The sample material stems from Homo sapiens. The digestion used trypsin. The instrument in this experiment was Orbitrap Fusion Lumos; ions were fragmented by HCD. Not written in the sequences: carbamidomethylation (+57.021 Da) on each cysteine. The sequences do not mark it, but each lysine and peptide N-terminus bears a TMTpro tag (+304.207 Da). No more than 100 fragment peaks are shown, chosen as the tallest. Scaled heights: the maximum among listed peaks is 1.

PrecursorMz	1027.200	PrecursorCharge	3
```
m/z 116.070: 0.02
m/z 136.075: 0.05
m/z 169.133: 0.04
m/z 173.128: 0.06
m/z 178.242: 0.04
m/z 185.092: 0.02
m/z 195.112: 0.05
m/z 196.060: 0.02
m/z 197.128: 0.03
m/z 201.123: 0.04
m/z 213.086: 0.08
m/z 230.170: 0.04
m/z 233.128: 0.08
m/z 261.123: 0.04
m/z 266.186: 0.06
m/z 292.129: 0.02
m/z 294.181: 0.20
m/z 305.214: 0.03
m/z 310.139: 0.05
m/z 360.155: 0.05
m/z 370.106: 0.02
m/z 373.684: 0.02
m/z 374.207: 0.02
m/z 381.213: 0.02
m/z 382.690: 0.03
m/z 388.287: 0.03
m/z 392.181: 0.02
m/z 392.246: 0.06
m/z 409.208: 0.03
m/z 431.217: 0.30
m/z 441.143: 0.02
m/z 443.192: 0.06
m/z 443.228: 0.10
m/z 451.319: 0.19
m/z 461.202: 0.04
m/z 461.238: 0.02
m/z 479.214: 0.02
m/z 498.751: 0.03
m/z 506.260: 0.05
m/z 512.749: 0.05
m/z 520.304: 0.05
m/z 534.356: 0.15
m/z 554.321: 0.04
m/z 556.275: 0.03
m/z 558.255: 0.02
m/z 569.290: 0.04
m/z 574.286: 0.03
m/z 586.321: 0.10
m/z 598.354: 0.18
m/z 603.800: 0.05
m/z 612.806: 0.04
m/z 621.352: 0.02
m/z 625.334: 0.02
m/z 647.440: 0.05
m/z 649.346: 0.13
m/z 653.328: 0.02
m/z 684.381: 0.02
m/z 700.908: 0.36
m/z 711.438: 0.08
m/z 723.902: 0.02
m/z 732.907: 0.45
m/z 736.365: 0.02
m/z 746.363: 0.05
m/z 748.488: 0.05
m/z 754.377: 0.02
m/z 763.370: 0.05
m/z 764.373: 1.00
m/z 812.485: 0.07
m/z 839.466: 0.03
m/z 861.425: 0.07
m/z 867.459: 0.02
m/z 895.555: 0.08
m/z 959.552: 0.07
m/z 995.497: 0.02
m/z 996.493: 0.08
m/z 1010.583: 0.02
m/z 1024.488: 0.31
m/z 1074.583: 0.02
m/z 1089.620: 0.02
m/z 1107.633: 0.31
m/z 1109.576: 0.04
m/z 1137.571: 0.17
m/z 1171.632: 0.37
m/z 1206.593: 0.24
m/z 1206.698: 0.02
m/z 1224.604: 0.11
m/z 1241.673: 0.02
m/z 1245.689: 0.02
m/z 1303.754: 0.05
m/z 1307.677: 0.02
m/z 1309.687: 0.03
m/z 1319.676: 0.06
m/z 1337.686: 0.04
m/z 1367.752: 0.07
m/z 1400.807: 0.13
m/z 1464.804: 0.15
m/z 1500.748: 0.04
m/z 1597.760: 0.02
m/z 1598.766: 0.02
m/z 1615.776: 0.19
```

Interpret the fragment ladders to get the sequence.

The precursor sits at m/z 1027.200 with charge 3+, so the neutral mass is 3078.578 Da.

y-ion series, C-terminus onward, starting at 19.018 (water plus a proton):
y1 451.319: +432.301 = K(+304.21)
y2 598.354: +147.035 = M(+15.99)
y3 711.438: +113.084 = L/I
y4 812.485: +101.047 = T
y5 959.552: +147.067 = F
y6 1074.583: +115.031 = D
y7 1171.632: +97.049 = P
y9 1367.752: +196.120 = possibly P + V (order not shown)
y10 1464.804: +97.052 = P
Interval from the last y ion to the full peptide (MH+): 1614.78 = residues not identified by this step

b-ion ladder, read starting at the N-terminus, from a single proton (1.007):
b1 392.246: +391.239 = S with the terminal +304.21
b2 520.304: +128.058 = Q
b3 649.346: +129.042 = E
b4 764.373: +115.027 = D
b5 861.425: +97.052 = P
b6 1024.488: +163.063 = Y
b7 1137.571: +113.083 = L/I
b8 1224.604: +87.033 = S
b9 1337.686: +113.082 = L/I
b10 1500.748: +163.062 = Y
b11 1615.776: +115.028 = D

Partial sequence: SQEDPYLSLYDP<196.120>PDFTLM[+15.9949]K. Each L may be isoleucine.

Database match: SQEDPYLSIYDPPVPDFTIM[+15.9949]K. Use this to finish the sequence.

196.120: PV, 196.121 by calculation
Its calculated mass is 3078.576 Da, and the precursor gives 3078.578.

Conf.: confident, 99%
Labelled peaks: b4 = 764.373, y10++ = 732.907, y7 = 1171.632, y10-CH4SO++ = 700.908, y7-CH4SO = 1107.633, b6 = 1024.488, b8-H2O = 1206.593, internal PPV = 294.181, b11 = 1615.776, y1 = 451.319, y2 = 598.354, b7 = 1137.571, y2-CH4SO = 534.356, y10 = 1464.804, b3 = 649.346, y10-CH4SO = 1400.807, b8 = 1224.604, y7++ = 586.321, a6 = 996.493, internal PY-CO = 233.128, internal DP = 213.086, y5-CH4SO = 895.555, y3 = 711.438, y5 = 959.552, y4 = 812.485, y9 = 1367.752, b5 = 861.425, internal LS-CO = 173.128, b9-H2O = 1319.676, b1 = 392.246, internal PP = 195.112, internal DPP = 310.139, b2 = 520.304, imm Y = 136.075, y4-CH4SO = 748.488, internal PDF = 360.155, internal PPVPD = 506.260, y3-CH4SO = 647.440, b4-H2O = 746.363, y9-CH4SO = 1303.754, a7 = 1109.576, internal PY = 261.123, internal PDFT = 461.202, b9 = 1337.686, internal LS = 201.123, internal PV-CO = 169.133, b10 = 1500.748, y7-CH4SO++ = 554.321, tag ion = 305.214, internal PVPDF = 556.275, a9 = 1309.687, internal DPPV = 409.208, internal PDFTI = 574.286, internal PV = 197.128, internal PPVPDF = 653.328, y6 = 1074.583, internal IYD = 392.181, internal PYLS = 461.238, y9++ = 684.381, b11-H2O 13C = 1598.766, internal PYL = 374.207, y8-CH4SO = 1206.698, internal DP-CO = 185.092, a3 = 621.352, b11-H2O = 1597.760, y6-CH4SO = 1010.583, internal SIYD = 479.214, y10-H2O++ = 723.902